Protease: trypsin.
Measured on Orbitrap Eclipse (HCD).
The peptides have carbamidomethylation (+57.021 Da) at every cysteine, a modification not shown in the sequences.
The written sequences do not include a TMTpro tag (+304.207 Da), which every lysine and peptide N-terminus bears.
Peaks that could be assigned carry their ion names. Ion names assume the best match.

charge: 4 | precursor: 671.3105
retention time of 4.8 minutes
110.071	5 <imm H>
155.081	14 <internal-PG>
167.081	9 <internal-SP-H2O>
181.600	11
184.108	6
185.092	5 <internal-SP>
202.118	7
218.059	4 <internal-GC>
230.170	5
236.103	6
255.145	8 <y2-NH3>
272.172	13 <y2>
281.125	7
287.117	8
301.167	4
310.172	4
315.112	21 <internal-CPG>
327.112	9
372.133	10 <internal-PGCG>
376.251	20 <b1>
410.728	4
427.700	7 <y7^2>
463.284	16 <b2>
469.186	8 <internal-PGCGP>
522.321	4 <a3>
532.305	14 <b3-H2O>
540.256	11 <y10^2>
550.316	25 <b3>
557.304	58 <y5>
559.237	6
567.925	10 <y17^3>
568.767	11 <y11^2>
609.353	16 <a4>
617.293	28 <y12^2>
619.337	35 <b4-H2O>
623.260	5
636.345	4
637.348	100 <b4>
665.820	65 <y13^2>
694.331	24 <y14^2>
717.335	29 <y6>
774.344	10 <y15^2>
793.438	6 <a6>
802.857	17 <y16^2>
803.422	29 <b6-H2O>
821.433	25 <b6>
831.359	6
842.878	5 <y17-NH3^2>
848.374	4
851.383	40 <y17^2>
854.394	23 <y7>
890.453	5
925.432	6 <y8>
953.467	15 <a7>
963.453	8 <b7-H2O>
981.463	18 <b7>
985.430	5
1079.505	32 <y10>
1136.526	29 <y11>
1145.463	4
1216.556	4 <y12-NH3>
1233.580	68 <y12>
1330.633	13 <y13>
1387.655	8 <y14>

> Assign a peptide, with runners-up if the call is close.
ASSSPSCPGCGPPGPGAHCPSTPR - 99%

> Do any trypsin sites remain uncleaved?
No.

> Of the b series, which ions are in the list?
b1, b2, b3, b4, b6 and b7.